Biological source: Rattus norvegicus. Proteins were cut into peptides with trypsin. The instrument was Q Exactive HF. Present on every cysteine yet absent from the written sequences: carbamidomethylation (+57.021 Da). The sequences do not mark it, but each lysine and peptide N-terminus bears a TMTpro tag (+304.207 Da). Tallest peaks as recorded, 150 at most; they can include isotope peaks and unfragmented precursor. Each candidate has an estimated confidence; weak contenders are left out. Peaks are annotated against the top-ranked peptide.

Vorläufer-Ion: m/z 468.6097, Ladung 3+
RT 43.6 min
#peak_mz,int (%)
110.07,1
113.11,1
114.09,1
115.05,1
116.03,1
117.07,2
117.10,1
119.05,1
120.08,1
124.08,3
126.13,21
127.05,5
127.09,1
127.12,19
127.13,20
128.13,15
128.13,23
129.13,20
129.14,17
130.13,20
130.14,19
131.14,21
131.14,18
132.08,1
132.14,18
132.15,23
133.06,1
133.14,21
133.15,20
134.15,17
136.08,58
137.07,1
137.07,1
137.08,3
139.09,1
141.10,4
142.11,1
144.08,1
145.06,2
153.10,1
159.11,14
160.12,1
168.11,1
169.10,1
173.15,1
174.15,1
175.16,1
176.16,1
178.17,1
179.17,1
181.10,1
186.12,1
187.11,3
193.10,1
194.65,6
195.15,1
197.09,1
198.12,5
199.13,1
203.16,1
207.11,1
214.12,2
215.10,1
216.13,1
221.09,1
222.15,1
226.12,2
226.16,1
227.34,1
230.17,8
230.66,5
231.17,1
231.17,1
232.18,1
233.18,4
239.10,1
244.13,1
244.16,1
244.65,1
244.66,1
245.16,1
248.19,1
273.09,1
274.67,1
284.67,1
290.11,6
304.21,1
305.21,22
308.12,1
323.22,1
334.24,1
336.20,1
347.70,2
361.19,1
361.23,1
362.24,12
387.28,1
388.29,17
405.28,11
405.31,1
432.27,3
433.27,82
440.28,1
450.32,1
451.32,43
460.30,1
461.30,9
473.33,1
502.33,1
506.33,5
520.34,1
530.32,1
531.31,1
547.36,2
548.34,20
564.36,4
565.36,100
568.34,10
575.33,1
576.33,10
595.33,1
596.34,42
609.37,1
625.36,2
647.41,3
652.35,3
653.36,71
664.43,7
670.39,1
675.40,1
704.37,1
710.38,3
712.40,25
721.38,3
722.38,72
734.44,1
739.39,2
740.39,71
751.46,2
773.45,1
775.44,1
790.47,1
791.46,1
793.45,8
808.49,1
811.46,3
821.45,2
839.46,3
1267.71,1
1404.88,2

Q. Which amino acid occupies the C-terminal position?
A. The residue is lysine (K).

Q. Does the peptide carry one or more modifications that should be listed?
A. None.

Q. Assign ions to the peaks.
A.
  117.07 internal GS-CO
  126.13 tag reporter
  127.05 internal GS-H2O
  127.12 tag reporter
  127.13 tag reporter
  128.13 tag reporter
  128.13 tag reporter
  129.13 tag reporter
  129.14 tag reporter
  130.13 tag reporter
  130.14 tag reporter
  131.14 tag reporter
  131.14 tag reporter
  132.14 tag reporter
  132.15 tag reporter
  133.14 tag reporter
  133.15 tag reporter
  134.15 tag reporter
  136.08 imm(Y)
  137.08 imm(Y) iso1
  145.06 internal GS
  159.11 internal SV-CO
  160.12 internal SV-CO iso1
  169.10 internal SV-H2O
  186.12 internal VN-CO
  187.11 internal SV
  193.10 internal YG-CO
  214.12 internal VN
  221.09 internal YG
  226.12 internal GSV-H2O
  226.16 y1 2+
  244.13 internal GSV
  274.67 y2-NH3 2+
  290.11 internal YGS-H2O
  305.21 intact tag
  308.12 internal YGS
  334.24 a1
  362.24 b1
  405.28 a2
  433.27 b2
  451.32 y1
  547.36 y2-H2O
  548.34 y2-NH3
  565.36 y2
  568.34 a3
  596.34 b3
  625.36 a4
  647.41 y3-NH3
  653.36 b4
  664.43 y3
  712.40 a5
  722.38 b5-H2O
  734.44 y4-NH3
  740.39 b5
  751.46 y4
  790.47 y5-H2O
  791.46 y5-NH3
  808.49 y5
  811.46 a6
  821.45 b6-H2O
  839.46 b6

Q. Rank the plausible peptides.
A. GAYGSVNK [near certain, 99%]

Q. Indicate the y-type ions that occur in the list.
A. y1, y2, y3, y4 and y5.

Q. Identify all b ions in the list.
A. b1, b2, b3, b4, b5 and b6.

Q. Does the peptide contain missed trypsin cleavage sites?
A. No.

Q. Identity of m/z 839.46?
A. m/z 839.46 corresponds to b6, i.e. the first 6 residues (GAYGSV), charge 1+.